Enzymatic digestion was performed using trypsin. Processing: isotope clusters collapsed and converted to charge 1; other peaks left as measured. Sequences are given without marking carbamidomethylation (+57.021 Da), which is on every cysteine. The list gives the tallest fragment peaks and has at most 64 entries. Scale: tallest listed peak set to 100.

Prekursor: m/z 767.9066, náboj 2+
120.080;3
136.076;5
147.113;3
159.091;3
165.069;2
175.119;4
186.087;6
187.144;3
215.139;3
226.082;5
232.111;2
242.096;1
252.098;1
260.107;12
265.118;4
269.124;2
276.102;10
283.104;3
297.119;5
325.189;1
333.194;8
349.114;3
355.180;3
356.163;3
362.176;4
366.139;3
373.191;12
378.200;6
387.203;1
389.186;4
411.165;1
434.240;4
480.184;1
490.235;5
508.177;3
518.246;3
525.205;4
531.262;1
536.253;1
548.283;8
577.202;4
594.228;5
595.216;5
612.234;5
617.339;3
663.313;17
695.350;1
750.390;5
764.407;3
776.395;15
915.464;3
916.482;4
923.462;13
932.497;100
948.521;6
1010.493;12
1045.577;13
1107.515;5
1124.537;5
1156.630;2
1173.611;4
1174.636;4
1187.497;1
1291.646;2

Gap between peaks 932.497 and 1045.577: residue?
Between the peaks lies a gap of 113.080, matching leucine or isoleucine (L/I), for which the residue mass is 113.084.

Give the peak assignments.
175.12 = y1; 617.34 = y6; 764.41 = y7; 932.50 = y9; 1045.58 = y10; 215.14 = b2; 362.18 = b3; 490.24 = b4; 915.46 = y9-NH3; 187.14 = a2; 387.20 = int. PAFA; 389.19 = int. LM(ox)Q; 120.08 = imm F

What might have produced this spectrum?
{"TLM(ox)QLPAFAASVNR": "confident"}

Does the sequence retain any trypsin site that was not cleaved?
None.

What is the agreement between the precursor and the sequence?
Since the calculated m/z is 767.9060, the error works out to +0.8 ppm.

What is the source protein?
Fatty acid synthase (LOC113498344, A0A7E5W0P0, Trichoplusia ni), residues 522 to 535.